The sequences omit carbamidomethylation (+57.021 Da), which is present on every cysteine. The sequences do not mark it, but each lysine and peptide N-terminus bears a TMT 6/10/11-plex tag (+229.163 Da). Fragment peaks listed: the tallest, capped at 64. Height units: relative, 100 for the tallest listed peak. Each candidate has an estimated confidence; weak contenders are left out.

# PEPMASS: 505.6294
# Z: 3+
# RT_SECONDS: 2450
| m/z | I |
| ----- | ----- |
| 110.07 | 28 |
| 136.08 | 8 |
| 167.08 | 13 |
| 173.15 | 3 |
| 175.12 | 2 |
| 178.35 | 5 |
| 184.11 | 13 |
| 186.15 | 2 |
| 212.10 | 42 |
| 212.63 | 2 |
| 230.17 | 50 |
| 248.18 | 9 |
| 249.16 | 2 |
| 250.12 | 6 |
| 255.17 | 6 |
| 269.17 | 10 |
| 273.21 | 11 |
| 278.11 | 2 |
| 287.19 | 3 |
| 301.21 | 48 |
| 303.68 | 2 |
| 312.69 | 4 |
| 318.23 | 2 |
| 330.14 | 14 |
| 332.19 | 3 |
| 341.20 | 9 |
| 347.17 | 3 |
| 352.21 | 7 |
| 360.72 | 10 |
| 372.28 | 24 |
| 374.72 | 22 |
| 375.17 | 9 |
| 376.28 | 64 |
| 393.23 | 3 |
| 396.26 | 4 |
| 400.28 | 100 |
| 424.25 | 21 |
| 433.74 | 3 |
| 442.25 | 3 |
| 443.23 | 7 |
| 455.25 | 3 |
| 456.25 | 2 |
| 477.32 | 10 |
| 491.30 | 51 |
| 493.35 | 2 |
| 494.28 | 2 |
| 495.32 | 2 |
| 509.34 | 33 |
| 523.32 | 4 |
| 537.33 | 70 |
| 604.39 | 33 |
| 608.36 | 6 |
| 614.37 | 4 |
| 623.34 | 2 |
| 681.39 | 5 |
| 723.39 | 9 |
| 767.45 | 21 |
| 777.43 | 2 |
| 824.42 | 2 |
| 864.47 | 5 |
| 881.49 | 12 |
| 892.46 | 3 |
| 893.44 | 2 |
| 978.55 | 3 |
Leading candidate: AVHPNYLDK (prob. 0.99)
PTMs: only the fixed ones; Calculated mass: 1513.8659 Da; Mass error: +0.3 ppm; Share of listed intensity explained: 77%; Bonds covered: 8 of 8; Protein's organism: Homo sapiens; Precursor neutral mass: 1513.866 Da; Cleavage: one end was not made by the enzyme; Order not shown by the fragments: none
Peak identities:
400.28,b2
537.33,b3
376.28,y1
491.30,y2
230.17,intact tag
301.21,b1
212.10,int. PN
604.39,y3
509.34,a3
110.07,imm(H)
372.28,a2
374.72,b5++
767.45,y4
184.11,int. PN-CO
881.49,y5
273.21,a1
269.17,b3++
375.17,int. PNY
136.08,imm(Y)
250.12,int. NY-CO
864.47,y5-NH3
978.55,y6
456.25,b6++
278.11,int. NY

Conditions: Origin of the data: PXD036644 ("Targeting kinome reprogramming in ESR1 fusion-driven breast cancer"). Species in the dataset: Homo sapiens and Mus musculus. Recorded for this sample: material: patient-derived xenograft tumor; clinical group: ER-positive breast cancer; fraction: 04. Proteins were proteolysed with trypsin. Instrument = LTQ Orbitrap; fragmentation = HCD.